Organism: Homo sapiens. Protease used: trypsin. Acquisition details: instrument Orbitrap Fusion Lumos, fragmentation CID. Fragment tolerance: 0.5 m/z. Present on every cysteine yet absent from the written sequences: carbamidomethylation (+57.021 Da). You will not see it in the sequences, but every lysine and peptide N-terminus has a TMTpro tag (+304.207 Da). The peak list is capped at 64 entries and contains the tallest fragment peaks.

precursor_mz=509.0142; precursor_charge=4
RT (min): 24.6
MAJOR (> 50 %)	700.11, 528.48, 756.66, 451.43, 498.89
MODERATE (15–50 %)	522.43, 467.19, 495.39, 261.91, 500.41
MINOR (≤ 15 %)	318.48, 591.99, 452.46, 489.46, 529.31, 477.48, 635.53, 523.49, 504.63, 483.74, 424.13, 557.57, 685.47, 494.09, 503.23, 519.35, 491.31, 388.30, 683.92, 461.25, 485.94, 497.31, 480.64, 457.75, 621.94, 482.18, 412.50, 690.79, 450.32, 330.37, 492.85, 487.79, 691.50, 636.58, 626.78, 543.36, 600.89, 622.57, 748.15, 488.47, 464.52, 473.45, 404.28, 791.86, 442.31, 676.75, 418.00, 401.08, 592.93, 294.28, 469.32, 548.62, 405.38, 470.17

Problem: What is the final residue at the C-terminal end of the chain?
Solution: Lysine (K).

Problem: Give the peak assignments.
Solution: b9++ = 700.11 | a2 or b11+++ = 528.48 | b10++ = 756.66 | y1 = 451.43 | y2 = 522.43 | b9+++ = 467.19 | y2++ = 261.91 | y3++ = 318.48 | b7++ = 591.99 | y1 isotope = 452.46 | y2 isotope = 523.49 | b3 = 685.47

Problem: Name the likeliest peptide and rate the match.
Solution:
* HNEDHMNSELAK (99%)